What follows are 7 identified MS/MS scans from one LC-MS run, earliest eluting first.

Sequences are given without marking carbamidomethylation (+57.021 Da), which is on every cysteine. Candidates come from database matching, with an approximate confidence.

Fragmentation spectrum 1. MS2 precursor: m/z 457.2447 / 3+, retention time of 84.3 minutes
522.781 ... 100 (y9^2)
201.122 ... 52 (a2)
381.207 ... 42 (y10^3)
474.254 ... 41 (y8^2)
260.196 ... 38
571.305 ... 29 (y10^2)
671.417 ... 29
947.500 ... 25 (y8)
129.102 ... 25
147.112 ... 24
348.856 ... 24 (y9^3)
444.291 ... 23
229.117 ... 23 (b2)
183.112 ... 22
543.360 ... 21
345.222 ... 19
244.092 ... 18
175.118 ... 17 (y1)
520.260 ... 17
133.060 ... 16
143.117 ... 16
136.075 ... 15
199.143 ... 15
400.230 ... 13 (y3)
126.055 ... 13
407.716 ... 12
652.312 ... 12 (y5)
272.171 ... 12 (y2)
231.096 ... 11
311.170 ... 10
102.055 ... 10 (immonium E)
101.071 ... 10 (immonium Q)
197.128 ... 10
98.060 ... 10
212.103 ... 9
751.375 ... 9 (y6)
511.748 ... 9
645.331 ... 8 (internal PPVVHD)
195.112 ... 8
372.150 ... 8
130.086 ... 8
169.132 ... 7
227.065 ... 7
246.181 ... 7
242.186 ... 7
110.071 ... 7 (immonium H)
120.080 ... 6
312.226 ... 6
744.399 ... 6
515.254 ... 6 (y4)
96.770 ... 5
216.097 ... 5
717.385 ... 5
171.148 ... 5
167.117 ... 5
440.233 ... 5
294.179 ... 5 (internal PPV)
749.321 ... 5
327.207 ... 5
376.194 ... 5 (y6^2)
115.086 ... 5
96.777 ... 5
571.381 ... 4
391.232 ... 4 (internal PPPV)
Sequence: VEPPPVVHDQPR (near certain, 99%)

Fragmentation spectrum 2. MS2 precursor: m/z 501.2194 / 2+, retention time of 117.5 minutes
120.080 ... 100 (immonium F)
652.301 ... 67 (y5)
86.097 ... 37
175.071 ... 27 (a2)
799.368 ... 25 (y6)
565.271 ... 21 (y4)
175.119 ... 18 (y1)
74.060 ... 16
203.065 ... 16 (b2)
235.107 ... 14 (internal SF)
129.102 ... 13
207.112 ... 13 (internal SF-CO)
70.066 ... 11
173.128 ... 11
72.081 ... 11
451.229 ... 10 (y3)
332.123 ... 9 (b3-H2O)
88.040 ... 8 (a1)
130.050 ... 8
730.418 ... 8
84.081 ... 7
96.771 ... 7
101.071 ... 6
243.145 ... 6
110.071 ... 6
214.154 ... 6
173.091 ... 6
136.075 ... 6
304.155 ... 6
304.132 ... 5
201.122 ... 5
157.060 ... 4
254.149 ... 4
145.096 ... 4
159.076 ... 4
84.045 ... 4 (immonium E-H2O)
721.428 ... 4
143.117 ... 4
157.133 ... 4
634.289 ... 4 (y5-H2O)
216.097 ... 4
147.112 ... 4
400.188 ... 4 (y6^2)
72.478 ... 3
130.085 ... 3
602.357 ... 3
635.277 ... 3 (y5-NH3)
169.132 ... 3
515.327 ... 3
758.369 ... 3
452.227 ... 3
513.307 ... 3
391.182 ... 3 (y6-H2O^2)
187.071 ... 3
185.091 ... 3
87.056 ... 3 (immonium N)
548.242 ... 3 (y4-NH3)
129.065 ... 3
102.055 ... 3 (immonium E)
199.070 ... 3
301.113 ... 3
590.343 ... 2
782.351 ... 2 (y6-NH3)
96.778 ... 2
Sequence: DSFSNFER (near certain, 99%)

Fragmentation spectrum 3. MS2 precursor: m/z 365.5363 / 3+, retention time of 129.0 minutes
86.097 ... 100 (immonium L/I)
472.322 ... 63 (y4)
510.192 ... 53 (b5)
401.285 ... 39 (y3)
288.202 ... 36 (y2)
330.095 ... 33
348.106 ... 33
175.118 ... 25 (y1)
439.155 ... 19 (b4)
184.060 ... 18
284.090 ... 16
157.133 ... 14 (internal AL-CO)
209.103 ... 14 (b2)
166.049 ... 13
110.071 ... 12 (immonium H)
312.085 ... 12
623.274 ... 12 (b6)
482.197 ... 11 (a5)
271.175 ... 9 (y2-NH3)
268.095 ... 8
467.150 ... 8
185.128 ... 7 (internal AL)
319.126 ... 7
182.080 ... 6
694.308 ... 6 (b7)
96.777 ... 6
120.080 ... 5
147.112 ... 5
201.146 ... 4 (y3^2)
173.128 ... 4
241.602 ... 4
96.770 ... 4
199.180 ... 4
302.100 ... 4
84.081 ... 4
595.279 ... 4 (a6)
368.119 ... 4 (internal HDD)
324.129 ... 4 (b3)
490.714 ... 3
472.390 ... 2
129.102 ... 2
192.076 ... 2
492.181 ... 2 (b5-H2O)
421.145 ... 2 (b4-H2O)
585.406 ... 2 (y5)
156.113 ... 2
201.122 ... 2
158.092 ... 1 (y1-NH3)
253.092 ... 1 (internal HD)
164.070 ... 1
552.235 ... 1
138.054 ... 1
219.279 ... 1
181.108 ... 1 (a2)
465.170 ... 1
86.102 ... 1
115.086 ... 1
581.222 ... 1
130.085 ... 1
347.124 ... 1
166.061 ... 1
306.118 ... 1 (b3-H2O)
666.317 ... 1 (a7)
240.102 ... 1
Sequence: AHDDALAILR (near certain, 99%)

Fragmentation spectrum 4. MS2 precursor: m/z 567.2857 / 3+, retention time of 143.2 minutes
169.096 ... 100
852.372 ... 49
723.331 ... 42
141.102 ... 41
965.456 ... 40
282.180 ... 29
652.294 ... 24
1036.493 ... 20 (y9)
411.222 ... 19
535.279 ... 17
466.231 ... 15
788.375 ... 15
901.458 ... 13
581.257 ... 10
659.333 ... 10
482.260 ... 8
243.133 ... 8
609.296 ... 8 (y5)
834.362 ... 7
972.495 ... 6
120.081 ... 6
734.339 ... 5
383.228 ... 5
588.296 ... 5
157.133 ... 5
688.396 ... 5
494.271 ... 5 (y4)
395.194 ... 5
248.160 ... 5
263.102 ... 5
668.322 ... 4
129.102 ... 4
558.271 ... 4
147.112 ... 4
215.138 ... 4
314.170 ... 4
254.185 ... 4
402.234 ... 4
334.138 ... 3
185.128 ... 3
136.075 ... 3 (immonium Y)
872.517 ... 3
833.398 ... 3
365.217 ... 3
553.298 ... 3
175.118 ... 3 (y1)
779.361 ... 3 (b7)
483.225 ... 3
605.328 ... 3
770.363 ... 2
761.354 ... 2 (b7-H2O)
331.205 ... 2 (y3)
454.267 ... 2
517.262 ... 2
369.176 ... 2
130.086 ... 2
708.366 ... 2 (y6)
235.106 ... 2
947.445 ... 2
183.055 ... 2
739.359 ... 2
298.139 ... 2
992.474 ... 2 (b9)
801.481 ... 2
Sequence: ENAHVLDVNVDYVGR (very likely, 90%)

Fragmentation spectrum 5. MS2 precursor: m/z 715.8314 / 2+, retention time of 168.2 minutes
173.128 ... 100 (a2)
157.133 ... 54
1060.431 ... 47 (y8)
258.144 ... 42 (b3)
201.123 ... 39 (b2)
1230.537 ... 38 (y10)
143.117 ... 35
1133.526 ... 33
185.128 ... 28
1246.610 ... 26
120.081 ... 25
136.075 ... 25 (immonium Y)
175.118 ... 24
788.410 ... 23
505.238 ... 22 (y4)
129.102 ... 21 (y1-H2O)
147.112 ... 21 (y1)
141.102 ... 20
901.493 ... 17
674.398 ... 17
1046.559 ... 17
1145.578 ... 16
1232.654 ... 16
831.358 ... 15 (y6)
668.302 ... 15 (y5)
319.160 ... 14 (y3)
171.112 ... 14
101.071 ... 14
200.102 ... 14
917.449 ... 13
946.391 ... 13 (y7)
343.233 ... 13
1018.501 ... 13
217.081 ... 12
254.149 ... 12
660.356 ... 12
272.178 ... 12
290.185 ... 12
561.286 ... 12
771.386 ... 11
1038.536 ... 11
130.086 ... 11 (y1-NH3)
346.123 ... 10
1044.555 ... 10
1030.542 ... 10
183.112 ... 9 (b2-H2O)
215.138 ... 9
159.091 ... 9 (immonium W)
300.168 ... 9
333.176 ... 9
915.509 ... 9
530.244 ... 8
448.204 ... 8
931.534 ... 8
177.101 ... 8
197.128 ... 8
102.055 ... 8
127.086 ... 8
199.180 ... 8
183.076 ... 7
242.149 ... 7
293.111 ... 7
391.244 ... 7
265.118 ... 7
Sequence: SLGINDYYWGDK (near certain, 99%)

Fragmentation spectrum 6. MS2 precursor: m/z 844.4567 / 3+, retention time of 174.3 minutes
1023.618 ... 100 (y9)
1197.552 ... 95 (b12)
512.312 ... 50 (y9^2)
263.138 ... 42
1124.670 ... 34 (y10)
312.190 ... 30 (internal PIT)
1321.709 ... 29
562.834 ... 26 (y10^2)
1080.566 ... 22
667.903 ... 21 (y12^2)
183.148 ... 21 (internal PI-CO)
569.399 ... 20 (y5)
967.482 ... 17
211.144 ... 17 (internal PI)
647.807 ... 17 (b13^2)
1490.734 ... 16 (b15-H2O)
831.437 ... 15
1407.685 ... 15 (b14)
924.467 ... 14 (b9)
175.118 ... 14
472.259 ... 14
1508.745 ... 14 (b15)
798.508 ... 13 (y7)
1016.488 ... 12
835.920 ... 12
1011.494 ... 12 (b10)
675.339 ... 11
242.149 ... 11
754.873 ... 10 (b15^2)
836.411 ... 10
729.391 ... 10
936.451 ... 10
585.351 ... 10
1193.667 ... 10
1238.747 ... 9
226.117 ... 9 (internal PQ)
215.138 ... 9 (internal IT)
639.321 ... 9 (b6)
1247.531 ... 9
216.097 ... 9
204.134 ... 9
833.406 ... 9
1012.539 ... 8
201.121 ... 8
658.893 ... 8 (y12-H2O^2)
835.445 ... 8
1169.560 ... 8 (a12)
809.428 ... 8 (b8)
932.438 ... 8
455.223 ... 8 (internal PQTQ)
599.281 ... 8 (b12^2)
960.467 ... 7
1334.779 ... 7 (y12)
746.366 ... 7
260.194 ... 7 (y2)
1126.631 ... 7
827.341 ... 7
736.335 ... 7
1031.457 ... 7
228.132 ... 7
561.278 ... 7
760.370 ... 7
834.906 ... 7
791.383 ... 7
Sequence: TGLVMHGLDSGEPITPQTQPVLLK (very likely, 90%)

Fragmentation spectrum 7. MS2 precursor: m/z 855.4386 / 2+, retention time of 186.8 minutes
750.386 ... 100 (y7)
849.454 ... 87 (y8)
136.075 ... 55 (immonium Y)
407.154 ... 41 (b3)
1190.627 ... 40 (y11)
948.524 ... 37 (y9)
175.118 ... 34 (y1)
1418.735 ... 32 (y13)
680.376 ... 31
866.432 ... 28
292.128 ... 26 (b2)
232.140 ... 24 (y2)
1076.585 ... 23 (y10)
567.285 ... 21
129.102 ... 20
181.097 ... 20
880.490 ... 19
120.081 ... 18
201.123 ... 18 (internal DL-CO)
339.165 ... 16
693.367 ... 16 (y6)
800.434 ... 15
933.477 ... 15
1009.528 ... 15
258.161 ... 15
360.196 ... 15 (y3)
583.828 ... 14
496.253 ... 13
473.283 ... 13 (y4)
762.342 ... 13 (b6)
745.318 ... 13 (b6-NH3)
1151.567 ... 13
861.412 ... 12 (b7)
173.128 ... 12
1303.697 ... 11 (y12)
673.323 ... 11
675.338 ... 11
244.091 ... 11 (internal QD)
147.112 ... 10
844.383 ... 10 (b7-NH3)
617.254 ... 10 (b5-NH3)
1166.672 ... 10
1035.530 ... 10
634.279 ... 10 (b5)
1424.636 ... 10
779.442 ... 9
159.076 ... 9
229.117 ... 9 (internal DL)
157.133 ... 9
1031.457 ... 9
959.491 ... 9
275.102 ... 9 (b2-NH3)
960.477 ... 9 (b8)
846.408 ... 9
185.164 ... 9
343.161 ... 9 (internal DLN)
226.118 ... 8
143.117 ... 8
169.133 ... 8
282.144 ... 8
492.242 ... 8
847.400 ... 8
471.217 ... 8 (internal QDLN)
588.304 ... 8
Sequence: YQDLNQVVGGYLQGR (very likely, 90%)

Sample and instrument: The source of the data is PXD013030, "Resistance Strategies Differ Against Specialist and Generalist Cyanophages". Sample details: organism: Synechococcus; treatment: cyanophage infection. Protease used: trypsin. Acquired on Q Exactive with HCD.